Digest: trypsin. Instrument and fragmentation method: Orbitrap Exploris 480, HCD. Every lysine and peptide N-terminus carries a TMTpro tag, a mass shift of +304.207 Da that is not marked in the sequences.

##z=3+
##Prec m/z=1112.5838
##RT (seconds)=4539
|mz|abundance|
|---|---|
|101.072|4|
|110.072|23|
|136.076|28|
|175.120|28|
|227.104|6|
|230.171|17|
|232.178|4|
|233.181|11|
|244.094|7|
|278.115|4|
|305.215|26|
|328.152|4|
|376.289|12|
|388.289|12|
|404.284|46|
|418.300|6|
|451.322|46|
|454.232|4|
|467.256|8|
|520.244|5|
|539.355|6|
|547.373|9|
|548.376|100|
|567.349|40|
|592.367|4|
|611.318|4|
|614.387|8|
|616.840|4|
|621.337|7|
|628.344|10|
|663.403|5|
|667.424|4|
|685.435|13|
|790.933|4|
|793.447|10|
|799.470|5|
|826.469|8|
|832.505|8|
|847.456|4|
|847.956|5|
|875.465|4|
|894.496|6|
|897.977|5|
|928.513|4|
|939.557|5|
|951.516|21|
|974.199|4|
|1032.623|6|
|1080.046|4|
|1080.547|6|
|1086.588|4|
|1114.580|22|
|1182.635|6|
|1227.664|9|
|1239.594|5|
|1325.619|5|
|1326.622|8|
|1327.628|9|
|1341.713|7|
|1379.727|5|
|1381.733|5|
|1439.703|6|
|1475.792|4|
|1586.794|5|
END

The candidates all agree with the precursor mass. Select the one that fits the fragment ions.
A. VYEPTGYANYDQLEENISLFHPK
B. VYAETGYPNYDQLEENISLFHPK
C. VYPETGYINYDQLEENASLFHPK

Answer: C
Series b and y, matched ions: 11 for A, 7 for B and 14 for C.

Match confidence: 99%
Fragment matches: y2+ at 548.376; b1+ at 404.284; y1+ at 451.322; b2+ at 567.349; Imm-Y at 136.076; tag ion at 305.215; Imm-H at 110.072; b7+ at 1114.580; b6+ at 951.516; y3+ at 685.435; a1+ at 376.289; b4+ at 793.447; b8+ at 1227.664; y4+ at 832.505; b9+ at 1341.713; internal DQ at 244.094; b5+ at 894.496; internal PE at 227.104; a2+ at 539.355; y6+ at 1032.623; internal YDQL at 520.244; y10+ at 1475.792; a7+ at 1086.588; y3-H2O+ at 667.424; Imm-Q at 101.072; internal NY at 278.115; internal PET at 328.152